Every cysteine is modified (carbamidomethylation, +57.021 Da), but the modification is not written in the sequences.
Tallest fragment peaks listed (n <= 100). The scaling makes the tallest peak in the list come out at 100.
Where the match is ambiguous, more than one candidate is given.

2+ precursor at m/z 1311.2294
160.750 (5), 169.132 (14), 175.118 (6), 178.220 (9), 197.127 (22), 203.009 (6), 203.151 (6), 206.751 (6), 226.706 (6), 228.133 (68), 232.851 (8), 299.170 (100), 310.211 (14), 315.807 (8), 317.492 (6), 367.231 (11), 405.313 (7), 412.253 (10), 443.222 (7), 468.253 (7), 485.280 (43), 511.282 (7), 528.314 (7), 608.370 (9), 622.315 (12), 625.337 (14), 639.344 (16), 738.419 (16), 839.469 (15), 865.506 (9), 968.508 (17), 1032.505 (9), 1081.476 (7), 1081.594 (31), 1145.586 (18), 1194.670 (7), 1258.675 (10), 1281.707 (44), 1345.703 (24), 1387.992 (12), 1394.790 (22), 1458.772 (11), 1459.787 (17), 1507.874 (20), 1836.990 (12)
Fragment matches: 175.118 (y1 +R), 485.280 (y4 +PNV), 1032.505 (y9), 1145.586 (y10 +L), 1258.675 (y11 +I), 1345.703 (y12 +S), 1458.772 (y13 +I), 228.133 (b2 +IN), 299.170 (b3 +A), 412.253 (b4 +I), 608.370 (b6 +PV), 468.253 (y4-NH3), 625.337 (y6-CH4SO), 738.419 (y7-CH4SO), 839.469 (y8-CH4SO), 968.508 (y9-CH4SO), 1081.594 (y10-CH4SO), 1194.670 (y11-CH4SO), 1281.707 (y12-CH4SO), 1394.790 (y13-CH4SO), 1507.874 (y14-CH4SO), 169.132 (PV-CO internal), 197.127 (PV internal), 310.211 (IPV internal), 443.222 (LSNQ internal), 511.282 (PVLSN internal), 639.344 (PVLSNQ internal), 1459.787 (y13 13C)
Putative peptide: INAIPVLSNQLISILETLGM(ox)PNVR
Estimated confidence: high, 90%
Elemental formula: C116H201N31O35S; Theoretical neutral mass: 2620.4622 Da; Precursor mass error: -6.8 ppm; Matched intensity: 81%; Source protein: DNA repair protein RecN (Fjoh_3465, A5FE92); Protein positions: 368-391; Protein's organism: Flavobacterium johnsoniae; Order not fixed by the main ion series: I1-N2, P5-V6, L7-L11, E16-M20, P21-V23

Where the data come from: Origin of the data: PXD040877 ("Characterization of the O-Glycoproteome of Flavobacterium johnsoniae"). The sample was sourced from Flavobacterium johnsoniae UW101. The sample: strain: UW101; material: soluble fraction; extract: SDS-PAGE gel bands, trypsin digest. Peptides were produced with trypsin as the protease. The data come from Orbitrap Fusion Lumos.